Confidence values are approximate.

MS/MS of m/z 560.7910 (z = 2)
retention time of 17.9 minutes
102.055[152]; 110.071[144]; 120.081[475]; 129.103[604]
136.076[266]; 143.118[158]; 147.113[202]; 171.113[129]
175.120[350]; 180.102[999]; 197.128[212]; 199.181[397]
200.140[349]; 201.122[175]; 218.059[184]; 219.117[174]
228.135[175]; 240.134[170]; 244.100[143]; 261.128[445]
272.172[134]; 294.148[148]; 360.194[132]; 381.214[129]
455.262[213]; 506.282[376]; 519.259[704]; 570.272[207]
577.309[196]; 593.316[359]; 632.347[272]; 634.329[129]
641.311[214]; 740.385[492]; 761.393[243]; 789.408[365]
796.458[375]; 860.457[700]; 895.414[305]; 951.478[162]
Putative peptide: LM(ox)VELPQM(ox)K
Reliability: high
Close rivals: none
Elemental formula: C48H85N11O15S2
Explained intensity: 37%
Bond coverage: 6 of 8
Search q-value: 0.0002
Protein's organism: Vibrio cholerae
Order not fixed by the main ion series: L1-M2, P6-Q7
Fragment matches:
102.055[152] Imm-E; 110.071[144] ?; 120.081[475] ?; 129.103[604] y1-H2O
136.076[266] ?; 143.118[158] ?; 147.113[202] y1; 171.113[129] ?
175.120[350] ?; 180.102[999] ?; 197.128[212] b2-CH4SO; 199.181[397] ?
200.140[349] ?; 201.122[175] ?; 218.059[184] ?; 219.117[174] ?
228.135[175] ?; 240.134[170] ?; 244.100[143] ?; 261.128[445] b2
272.172[134] ?; 294.148[148] y2; 360.194[132] b3; 381.214[129] ?
455.262[213] y4-CH4SO; 506.282[376] ?; 519.259[704] y4; 570.272[207] ?
577.309[196] ?; 593.316[359] ?; 632.347[272] y5; 634.329[129] ?
641.311[214] ?; 740.385[492] ?; 761.393[243] y6; 789.408[365] ?
796.458[375] y7-CH4SO; 860.457[700] y7; 895.414[305] ?; 951.478[162] ?

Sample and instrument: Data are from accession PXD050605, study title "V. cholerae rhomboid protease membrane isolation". Organism: Vibrio cholerae O1 biovar El Tor str. N16961. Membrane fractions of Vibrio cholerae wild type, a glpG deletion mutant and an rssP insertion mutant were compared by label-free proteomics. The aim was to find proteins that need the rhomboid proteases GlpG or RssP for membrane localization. Experimental condition: strain: N16961; material: membrane fraction; fraction: gel band 10. The protease here was trypsin. MS instrument: Orbitrap Fusion Lumos.